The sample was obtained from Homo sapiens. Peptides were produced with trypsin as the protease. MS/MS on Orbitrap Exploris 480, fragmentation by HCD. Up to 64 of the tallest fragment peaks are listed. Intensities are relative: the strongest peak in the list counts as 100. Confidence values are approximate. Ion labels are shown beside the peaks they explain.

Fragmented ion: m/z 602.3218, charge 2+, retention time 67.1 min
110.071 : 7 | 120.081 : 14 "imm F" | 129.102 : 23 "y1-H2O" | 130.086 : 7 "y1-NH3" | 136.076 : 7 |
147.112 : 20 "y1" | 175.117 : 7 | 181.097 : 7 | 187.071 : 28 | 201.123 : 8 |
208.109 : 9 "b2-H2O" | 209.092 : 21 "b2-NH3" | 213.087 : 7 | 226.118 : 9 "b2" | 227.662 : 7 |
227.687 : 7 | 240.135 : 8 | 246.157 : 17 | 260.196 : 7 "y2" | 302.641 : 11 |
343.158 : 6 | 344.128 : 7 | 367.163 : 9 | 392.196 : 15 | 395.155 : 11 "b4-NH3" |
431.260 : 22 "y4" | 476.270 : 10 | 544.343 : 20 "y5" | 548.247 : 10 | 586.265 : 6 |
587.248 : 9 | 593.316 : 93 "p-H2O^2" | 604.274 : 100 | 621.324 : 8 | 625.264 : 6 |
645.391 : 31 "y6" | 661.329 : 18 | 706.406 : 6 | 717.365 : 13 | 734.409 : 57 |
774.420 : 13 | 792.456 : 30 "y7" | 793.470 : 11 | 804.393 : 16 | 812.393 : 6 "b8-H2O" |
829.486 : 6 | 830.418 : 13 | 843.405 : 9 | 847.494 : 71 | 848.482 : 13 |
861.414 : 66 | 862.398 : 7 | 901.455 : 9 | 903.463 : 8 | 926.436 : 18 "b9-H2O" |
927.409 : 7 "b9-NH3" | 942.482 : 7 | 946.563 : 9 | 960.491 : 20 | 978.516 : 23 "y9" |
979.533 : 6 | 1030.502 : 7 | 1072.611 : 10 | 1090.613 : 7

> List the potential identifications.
{"QPGEFTLGNIK": "near certain, 99%"}

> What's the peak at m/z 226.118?
That peak, m/z 226.118, is b2: the first 2 residues (QP), charge 1+.

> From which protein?
Neutrophil gelatinase-associated lipocalin (LCN2, P80188), residues 108 to 118.

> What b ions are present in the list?
b2.

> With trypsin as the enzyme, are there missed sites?
There are none.